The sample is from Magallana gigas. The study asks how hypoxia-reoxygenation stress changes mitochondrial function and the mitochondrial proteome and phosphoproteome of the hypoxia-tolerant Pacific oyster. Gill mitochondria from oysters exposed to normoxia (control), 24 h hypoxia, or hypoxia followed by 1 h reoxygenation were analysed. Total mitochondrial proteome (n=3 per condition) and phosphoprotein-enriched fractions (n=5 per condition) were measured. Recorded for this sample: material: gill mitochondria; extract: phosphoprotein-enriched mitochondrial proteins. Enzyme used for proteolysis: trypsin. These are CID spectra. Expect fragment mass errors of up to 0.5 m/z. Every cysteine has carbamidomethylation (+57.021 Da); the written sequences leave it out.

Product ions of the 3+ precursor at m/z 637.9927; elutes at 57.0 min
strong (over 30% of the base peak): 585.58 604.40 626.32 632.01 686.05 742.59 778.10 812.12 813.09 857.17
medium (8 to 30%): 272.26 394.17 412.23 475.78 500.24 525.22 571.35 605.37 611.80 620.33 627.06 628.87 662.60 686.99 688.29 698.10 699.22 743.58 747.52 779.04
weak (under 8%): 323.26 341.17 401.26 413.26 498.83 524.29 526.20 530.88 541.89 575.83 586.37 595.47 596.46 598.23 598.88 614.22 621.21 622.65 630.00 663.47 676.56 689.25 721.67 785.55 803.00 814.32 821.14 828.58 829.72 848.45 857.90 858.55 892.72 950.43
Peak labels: 272.26 [y2 +PR], 401.26 [y3 +E], 500.24 [y4 +V], 571.35 [y5 +A], 950.43 [y8 +HNQ], 475.78 [y8++], 575.83 [y10++ +SI], 604.40 [y11++ +G], 686.05 [y12++ +Y], 742.59 [y13++ +L], 778.10 [y14++ +A], 828.58 [y15++ +T], 857.17 [y16++ +G], 892.72 [y17++ +A], 821.14 [b16++], 412.23 [b5-NH3], 525.22 [b6-NH3], 688.29 [b7-NH3], 662.60 [b13-H2O++], 698.10 [b14-H2O++], 747.52 [b15-H2O++], 812.12 [b16-H2O++], 632.01 [p-H2O+++], 413.26 [b5-NH3 M+1], 526.20 [b6-NH3 M+1], 689.25 [b7-NH3 M+1]
Candidates:
1) QAGTALYGSIHNQAVEPR - near certain
PTMs: none; Elemental formula: C82H130N26O27; Calculated monoisotopic mass: 1910.9599 Da; Matched intensity: 58%; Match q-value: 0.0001; Protein match: StAR-related lipid transfer protein 3 (CGI_10014412, K1QM85); Organism: Magallana gigas; Residues whose order the peaks leave open: S9-I10, H11-Q13, P17-R18